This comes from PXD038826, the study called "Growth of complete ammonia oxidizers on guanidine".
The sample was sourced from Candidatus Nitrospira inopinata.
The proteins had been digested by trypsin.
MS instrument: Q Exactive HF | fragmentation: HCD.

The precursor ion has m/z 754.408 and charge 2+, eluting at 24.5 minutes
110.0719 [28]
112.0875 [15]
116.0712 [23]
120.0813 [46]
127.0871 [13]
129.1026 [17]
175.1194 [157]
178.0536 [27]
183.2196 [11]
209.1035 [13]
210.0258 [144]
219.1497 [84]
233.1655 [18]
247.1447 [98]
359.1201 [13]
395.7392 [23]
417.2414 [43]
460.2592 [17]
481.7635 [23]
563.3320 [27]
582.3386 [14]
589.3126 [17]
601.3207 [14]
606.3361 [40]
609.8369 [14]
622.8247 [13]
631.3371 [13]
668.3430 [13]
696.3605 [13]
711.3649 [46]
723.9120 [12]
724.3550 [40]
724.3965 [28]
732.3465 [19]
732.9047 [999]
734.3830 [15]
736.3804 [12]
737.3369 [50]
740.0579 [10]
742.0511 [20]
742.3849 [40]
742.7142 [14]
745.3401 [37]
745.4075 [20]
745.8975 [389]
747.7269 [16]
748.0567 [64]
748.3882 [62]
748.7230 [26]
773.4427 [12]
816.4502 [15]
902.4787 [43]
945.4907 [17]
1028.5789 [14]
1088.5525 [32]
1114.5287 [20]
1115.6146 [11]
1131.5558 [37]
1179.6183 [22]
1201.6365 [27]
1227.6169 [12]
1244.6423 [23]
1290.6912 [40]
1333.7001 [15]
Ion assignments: y1 +R at 175.1194; y4 +PYK(carb) at 606.3361; y7^2 +EAR at 481.7635; y10^2 +LGE at 631.3371; b2 +VF at 247.1447; b8 at 902.4787; b11 +PYK(carb) at 1333.7001; y4-NH3 at 589.3126; y6-NH3 at 816.4502; y7-NH3 at 945.4907; y9-NH3 at 1131.5558; y10-NH3 at 1244.6423; y10-NH3^2 at 622.8247; y11-NH3^2 at 696.3605; a2 at 219.1497; precursor-H2O^2 at 745.4075; precursor-NH3^2 at 745.8975; imm(R-NH3) at 112.0875; imm(F) at 120.0813
Peptide: VFLGEEARPYK(carb)R
Confidence: 0.40
Alternative assignments: none
Precursor neutral mass: 1506.801 Da